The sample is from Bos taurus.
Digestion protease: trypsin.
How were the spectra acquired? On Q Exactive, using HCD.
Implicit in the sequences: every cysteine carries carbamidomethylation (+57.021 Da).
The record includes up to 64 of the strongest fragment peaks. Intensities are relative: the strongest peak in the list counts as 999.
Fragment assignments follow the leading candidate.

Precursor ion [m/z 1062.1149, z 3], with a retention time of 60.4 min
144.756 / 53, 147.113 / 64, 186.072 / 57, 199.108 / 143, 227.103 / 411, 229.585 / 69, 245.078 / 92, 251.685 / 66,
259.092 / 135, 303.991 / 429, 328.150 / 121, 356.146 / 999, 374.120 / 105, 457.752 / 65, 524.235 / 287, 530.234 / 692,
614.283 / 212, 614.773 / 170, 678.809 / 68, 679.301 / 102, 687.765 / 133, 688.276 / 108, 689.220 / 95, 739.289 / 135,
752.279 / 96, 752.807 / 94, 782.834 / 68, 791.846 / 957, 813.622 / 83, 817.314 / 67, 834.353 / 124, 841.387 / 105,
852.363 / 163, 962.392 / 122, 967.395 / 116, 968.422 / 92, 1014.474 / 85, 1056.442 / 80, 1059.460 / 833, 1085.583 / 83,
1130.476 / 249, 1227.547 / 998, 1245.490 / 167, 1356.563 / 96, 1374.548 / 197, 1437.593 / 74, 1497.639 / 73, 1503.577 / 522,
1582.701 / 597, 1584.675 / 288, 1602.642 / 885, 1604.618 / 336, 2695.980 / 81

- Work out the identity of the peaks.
  147.113 = y1 +K, 834.353 = y7, 962.392 = y9 +GA, 1059.460 = y10 +P, 530.234 = y10++, 1227.547 = y12 +PA, 614.283 = y12++, 678.809 = y13++ +E, 1582.701 = y15 +PE, 791.846 = y15++, 841.387 = y16++ +V, 1356.563 = y24++, 739.289 = b6, 852.363 = b7 +L, 967.395 = b8 +D, 1130.476 = b9 +Y, 1245.490 = b10 +D, 1374.548 = b11 +E, 687.765 = b11++, 1503.577 = b12 +E, 752.279 = b12++, 1602.642 = b13 +V, 688.276 = y6-H2O, 817.314 = y7-NH3, 782.834 = y15-H2O++, 1056.442 = parent-NH3+++, 199.108 = internal-PE-CO, 227.103 = internal-PE, 245.078 = internal-DE, 259.092 = internal-EE, 356.146 = internal-PEE, 374.120 = internal-DEE, 524.235 = internal-PEEPA

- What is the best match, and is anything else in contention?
  DLDEHELDYDEEVPEEPAPGAQEDDAEK (prob. 99%)